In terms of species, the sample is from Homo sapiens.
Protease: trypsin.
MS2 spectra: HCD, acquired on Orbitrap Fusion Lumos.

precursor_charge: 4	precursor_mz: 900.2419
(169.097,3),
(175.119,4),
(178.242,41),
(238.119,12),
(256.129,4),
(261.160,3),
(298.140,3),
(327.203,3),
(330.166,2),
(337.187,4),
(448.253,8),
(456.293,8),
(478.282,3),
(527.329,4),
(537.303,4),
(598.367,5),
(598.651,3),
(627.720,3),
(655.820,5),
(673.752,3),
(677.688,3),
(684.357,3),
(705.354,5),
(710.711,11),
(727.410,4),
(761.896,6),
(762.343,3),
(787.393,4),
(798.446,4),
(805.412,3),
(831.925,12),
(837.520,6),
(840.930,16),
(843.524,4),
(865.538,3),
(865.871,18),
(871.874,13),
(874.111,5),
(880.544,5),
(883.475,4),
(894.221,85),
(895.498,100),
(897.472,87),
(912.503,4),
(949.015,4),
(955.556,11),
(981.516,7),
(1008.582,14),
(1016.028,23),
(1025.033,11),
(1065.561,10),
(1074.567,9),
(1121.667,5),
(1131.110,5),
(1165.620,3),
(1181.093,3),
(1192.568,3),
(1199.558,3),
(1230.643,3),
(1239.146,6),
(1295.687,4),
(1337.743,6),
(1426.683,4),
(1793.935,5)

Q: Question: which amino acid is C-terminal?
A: Arginine, symbol R.

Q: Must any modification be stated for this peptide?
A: No, none to report.

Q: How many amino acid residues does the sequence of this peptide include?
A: Residue count: 35.

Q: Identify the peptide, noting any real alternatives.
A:
1. VSLRDSSLEADHVISAIPASVLSELLPAEAAPLAR - very high, 99%

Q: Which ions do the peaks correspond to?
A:
- b2-H2O, 169.097
- y1, 175.119
- PAS-H2O internal, 238.119
- PAS internal, 256.129
- PAE internal, 298.140
- SLE internal, 330.166
- y9++, 448.253
- b4, 456.293
- y5, 527.329
- y6, 598.367
- b17+++, 598.651
- b12++, 655.820
- b13++, 705.354
- y7, 727.410
- b14++, 761.896
- y8, 798.446
- b15++, 805.412
- b16-H2O++, 831.925
- b16++, 840.930
- y9, 895.498
- b17++, 897.472
- b19++, 981.516
- y10, 1008.582
- b20-H2O++, 1016.028
- b20++, 1025.033
- b21-H2O++, 1065.561
- b21++, 1074.567
- y11, 1121.667
- b22++, 1131.110
- b23-H2O++, 1165.620
- b24-NH3++, 1230.643
- b24++, 1239.146
- b25++, 1295.687
- y13, 1337.743
- b17, 1793.935

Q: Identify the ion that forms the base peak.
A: The m/z 895.498 peak is y9, meaning the last 9 residues (PAEAAPLAR), charge 1+.

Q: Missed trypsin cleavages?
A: 1 left uncut: after R4.

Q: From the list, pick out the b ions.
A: b4, b12, b13, b14, b15, b16, b17, b19, b20, b21, b22, b24 and b25.

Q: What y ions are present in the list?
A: y1, y5, y6, y7, y8, y9, y10, y11 and y13.